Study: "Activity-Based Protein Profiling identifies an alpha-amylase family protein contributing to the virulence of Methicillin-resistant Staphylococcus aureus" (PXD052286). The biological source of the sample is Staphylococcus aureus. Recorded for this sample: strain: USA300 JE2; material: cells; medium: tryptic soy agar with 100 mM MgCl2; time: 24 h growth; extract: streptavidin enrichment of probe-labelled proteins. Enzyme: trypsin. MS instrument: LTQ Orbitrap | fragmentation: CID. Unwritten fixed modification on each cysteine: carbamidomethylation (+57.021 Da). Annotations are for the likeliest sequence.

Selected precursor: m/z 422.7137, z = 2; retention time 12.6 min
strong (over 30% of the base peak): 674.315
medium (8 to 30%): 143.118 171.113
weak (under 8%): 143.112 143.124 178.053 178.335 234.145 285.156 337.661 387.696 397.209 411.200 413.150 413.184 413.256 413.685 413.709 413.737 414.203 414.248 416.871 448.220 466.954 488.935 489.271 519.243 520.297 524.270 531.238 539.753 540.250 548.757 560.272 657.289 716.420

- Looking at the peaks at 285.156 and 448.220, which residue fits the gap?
  The two peaks differ by 163.064; this matches tyrosine (Y), residue mass 163.063.

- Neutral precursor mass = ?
  A neutral mass of 843.413 Da follows from (m/z − 1.00728) × 2.

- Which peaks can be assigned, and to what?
  y2 = 234.145, y3 = 397.209, y4 = 560.272, y5 = 674.315, y5²⁺ = 337.661, b2 = 171.113, b3 = 285.156, b4 = 448.220, y5-NH3 = 657.289, a2 = 143.118, precursor-H2O²⁺ = 413.709, precursor-NH3²⁺ = 414.203, int. VNYY = 540.250

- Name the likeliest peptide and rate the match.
  AVNYYSK
Conf.: 90%

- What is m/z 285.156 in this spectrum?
  m/z: 285.156 | Ion: b3 | Description: the first 3 residues (AVN), charge 1+

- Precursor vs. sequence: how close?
  We calculate m/z 422.7136, so the error is +0.2 ppm.

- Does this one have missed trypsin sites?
  Missed sites: 0.